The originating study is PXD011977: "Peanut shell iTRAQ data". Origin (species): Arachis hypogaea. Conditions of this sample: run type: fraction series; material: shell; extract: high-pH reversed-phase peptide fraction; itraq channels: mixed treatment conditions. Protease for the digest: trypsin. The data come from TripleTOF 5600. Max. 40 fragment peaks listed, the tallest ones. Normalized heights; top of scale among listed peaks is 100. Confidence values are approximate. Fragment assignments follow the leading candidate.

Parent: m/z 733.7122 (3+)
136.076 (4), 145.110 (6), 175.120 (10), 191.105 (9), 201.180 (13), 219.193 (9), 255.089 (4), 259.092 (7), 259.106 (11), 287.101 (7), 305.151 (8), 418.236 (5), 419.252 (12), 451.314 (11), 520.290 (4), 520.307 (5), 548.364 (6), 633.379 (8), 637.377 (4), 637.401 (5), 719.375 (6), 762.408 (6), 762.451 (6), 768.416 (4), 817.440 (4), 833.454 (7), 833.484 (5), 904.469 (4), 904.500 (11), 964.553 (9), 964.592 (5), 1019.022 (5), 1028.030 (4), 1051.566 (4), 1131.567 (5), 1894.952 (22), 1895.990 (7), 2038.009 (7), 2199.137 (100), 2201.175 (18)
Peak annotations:
y1+ +R	175.120
y12++	719.375
b1+ +(+304.21)-N	419.252
b2+ +T	520.307
b3+ +L	633.379
b5+ +EA	833.454
b6+ +A	904.500
b7+ +F	1051.566
y6-NH3+	817.440
y9-NH3+	1131.567
precursor+	2199.137
Sequence: (+304.21)-NTLEAAFNAEFNEIRR
Estimated confidence: 0.99
Could also be: -
Modified residues: an iTRAQ 8-plex tag on the N-terminus | Molecular formula: C89[13C]7H151N28[15N]O30 | Theoretical neutral mass: 2198.1387 Da | Precursor mass error: -10.9 ppm | Precursor neutral mass: 2198.115 Da